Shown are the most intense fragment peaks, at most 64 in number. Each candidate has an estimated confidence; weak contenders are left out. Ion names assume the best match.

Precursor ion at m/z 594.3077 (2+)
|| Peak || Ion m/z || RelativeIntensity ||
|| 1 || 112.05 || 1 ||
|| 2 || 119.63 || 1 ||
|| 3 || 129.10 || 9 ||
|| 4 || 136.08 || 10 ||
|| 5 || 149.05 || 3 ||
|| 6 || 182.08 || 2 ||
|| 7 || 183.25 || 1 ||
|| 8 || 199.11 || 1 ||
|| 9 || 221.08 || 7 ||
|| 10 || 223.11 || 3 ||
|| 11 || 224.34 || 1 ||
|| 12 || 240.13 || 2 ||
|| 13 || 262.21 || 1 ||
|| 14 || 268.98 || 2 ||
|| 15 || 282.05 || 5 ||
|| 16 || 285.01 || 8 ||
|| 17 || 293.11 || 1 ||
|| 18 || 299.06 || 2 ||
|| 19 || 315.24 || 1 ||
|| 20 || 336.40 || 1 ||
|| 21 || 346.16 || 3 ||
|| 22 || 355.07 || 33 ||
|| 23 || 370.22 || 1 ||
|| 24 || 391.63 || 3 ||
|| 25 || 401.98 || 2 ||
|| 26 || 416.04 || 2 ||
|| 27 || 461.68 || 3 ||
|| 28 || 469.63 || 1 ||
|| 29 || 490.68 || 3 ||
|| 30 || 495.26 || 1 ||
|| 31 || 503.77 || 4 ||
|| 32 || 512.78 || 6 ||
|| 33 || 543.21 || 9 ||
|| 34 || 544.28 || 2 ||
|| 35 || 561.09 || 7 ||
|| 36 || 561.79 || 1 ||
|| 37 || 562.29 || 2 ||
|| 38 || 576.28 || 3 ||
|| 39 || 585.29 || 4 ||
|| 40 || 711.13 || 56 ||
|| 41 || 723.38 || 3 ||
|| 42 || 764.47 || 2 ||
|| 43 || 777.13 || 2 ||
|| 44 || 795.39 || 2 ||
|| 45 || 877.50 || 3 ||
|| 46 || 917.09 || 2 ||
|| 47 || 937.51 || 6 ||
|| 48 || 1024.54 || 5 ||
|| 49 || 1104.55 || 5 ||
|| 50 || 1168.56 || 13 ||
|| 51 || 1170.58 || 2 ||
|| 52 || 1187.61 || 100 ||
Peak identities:
mz,ion
182.08,y1+
723.38,y5+
937.51,y7+
1024.54,y8+
512.78,y8++
877.50,b7+
503.77,b8++
293.11,y2-H2O+
495.26,b8-NH3++
223.11,a2+
1187.61,prec+
136.08,immonium Y
Likeliest peptide: YSTIRKQEY
Est. probability: 0.90
PTMs: none | Chemical formula: C53H82N14O17 | Precursor error: +2.2 ppm | Share of listed intensity explained: 41% | Cleavages seen: 5 of 8 | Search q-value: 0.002 | From protein: Semaphorin-7A (SEMA7A, O75326) | Observed mass: 1186.601 Da | Residues the ladder does not order: T3-I4, R5-Q7

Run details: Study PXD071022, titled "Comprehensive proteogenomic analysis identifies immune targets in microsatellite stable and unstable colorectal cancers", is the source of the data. Sampled organism(s): Homo sapiens. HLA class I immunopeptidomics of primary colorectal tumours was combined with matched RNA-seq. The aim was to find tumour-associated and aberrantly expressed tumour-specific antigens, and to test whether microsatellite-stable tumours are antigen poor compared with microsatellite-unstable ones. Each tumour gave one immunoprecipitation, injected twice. Sample details: material: primary tumor tissue (colon); clinical group: colorectal signet ring cell carcinoma; extract: HLA class I peptides (W6/32 immunoprecipitation). No protease digestion was performed before the peptides were measured. Run on Orbitrap Ascend.